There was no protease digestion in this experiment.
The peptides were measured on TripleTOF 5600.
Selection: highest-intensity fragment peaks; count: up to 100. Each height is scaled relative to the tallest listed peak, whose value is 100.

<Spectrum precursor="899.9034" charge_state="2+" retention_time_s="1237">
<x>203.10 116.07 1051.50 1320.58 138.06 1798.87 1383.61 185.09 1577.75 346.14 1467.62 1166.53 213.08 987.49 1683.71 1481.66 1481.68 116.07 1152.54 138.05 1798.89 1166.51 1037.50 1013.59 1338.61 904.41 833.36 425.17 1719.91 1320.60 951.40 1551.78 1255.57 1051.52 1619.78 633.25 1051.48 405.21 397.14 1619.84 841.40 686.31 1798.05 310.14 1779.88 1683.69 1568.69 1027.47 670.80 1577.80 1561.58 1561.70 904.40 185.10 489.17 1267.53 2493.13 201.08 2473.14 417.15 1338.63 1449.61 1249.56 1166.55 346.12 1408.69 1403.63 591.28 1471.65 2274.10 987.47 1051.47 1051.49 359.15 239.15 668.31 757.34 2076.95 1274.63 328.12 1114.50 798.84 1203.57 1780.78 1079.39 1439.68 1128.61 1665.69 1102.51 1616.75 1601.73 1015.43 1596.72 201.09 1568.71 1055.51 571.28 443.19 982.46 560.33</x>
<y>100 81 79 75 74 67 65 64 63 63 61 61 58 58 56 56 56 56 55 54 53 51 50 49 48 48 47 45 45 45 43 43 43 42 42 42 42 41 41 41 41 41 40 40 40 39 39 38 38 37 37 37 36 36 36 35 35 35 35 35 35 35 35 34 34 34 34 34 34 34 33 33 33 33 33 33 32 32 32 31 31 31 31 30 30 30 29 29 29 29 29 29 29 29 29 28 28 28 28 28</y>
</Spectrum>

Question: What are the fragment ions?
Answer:
116.07	y1
185.09	a2
203.10	y2
213.08	b2
310.14	b3
346.14	internal-PM[+15.9949]T
443.19	internal-PPM[+15.9949]T
668.31	b6-H2O
686.31	b6
757.34	b7
798.84	b14 2+
833.36	b15-H2O 2+
904.41	b8
987.49	b9-CH4SO
1051.49	b9
1166.53	b10
1249.56	b11-H2O
1320.58	b12-H2O
1338.61	b12
1403.63	b13-CH4SO
1449.61	b13-H2O
1467.62	b13
1471.65	y13-H2O
1568.69	y14-H2O
1596.72	b14
1665.69	b15-H2O
1683.71	b15

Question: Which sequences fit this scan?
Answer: DPPM[+15.9949]TKAFFDTAEESP
Confidence: very high

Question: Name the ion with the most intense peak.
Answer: m/z 203.10 is y2: the last 2 residues (SP), charge 1+.